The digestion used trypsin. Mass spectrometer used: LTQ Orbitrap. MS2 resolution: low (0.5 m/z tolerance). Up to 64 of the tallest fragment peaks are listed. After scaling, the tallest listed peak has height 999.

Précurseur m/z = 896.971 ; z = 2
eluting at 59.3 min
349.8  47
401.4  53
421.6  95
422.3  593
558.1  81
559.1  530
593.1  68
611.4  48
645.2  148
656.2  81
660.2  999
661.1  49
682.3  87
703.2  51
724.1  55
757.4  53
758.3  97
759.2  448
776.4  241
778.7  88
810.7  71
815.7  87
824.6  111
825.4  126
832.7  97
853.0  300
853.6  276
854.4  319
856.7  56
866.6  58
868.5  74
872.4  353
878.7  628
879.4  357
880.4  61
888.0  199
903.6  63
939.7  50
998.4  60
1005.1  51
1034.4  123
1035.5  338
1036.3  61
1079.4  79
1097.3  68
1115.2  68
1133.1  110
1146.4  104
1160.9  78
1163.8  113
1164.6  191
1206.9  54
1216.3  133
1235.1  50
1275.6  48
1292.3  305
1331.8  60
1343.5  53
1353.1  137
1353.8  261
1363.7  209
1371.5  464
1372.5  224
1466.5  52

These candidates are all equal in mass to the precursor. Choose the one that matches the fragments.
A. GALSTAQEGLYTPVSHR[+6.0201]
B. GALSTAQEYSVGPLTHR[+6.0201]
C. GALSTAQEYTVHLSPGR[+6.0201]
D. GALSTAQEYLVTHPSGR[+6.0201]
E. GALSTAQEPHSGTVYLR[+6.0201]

D

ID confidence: high
Assignments: 660.2 (y6), 422.3 (y4), 559.1 (y5), 1371.5 (b13), 759.2 (y7), 872.4 (y8), 1035.5 (y9), 1292.3 (y11), 776.4 (y14²⁺), 1372.5 (b13 13C), 1363.7 (y12), 888.0 (prec-H2O²⁺), 1164.6 (y10), 1216.3 (b12-H2O), 1034.4 (b10), 1146.4 (y10-H2O), 758.3 (b8), 832.7 (y15²⁺), 682.3 (y12²⁺), 868.5 (y16²⁺), 1343.5 (a13), 661.1 (y6 13C), 1275.6 (y11-NH3)